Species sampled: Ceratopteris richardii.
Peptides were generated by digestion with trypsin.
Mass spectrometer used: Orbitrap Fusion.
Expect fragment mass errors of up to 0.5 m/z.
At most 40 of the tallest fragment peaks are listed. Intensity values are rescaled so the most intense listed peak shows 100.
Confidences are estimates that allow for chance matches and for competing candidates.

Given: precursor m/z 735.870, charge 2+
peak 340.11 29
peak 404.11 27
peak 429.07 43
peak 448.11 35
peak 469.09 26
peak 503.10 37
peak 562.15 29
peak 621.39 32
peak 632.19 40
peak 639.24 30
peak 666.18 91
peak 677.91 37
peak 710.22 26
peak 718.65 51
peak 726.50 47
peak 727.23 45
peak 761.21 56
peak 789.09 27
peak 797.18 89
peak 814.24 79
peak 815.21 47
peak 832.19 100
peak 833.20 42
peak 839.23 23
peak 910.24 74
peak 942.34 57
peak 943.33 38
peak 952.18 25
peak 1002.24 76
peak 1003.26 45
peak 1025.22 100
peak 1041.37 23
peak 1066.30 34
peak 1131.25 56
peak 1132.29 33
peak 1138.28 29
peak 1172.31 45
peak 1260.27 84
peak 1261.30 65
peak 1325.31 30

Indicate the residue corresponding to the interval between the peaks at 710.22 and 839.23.
Spacing 129.01 -> glutamate (E), residue mass 129.04.

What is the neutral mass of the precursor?
1469.725 Da. Working: subtract the proton mass 1.00728 from the m/z, then multiply by 2.

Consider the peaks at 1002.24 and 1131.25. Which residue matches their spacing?
The gap equals 129.01 and corresponds to glutamate (E), which has a residue mass of 129.04.

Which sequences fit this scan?
1. PLEEGLAEAIDEGK (almost certain, 99%)

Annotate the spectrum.
340.11 (b3) | 448.11 (y4) | 469.09 (b4) | 632.19 (y6) | 639.24 (b6) | 710.22 (b7) | 726.50 (precursor-18(2+)) | 761.21 (y7) | 832.19 (y8) | 833.20 (y8 isotope) | 839.23 (b8) | 910.24 (b9) | 1002.24 (y10) | 1003.26 (y10 isotope) | 1131.25 (y11) | 1132.29 (y11 isotope) | 1138.28 (b11) | 1260.27 (y12) | 1261.30 (y12 isotope)

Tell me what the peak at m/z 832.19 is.
m/z: 832.19 | Ion: y8 | Description: the last 8 residues (AEAIDEGK), charge 1+

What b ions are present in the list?
b3, b4, b6, b7, b8, b9 and b11.

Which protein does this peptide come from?
Tr-type G domain-containing protein (KP509_25G007600, A0A8T2RPT8), residues 593 to 606.